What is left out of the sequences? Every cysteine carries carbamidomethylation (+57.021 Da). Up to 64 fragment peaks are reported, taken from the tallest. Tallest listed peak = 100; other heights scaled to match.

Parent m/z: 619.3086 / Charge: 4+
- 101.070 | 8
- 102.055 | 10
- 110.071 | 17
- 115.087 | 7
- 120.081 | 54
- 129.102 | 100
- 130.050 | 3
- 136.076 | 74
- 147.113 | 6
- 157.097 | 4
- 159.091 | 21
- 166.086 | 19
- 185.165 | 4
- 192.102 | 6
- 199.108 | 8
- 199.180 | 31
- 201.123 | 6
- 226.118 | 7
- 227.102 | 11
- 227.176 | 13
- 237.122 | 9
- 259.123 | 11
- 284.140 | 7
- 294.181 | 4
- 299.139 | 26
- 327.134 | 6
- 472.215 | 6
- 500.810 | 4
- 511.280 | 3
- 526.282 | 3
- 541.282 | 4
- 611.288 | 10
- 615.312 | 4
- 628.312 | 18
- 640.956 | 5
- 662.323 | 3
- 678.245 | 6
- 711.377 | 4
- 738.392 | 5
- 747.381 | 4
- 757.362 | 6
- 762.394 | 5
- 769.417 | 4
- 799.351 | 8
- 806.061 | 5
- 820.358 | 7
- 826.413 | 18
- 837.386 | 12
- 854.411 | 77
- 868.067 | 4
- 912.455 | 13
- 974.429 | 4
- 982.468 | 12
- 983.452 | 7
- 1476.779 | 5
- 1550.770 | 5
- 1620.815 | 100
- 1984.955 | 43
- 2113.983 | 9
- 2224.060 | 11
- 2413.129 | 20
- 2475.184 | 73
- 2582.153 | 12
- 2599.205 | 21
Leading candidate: DRKNNPEPWNKLGPNEQYKF
Confidence: good, 90%
Other contenders: none in contention
Error: -3.5 ppm
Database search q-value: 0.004
Taxon: Mus musculus
Precursor neutral mass: 2473.205 Da
Explained peaks:
y13 1620.815
b7 854.411
imm Y 136.076
imm F 120.081
imm W 159.091
y1 166.086
a7 826.413
b5 628.312
y8 982.468
b7-NH3 837.386
imm E 102.055
b5-NH3 611.288
imm Q 101.070
y2 294.181

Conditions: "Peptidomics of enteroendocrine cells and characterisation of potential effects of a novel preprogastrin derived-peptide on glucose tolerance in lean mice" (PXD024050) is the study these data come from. The sample is from Mus musculus. Protease: none. Spectra from Q Exactive.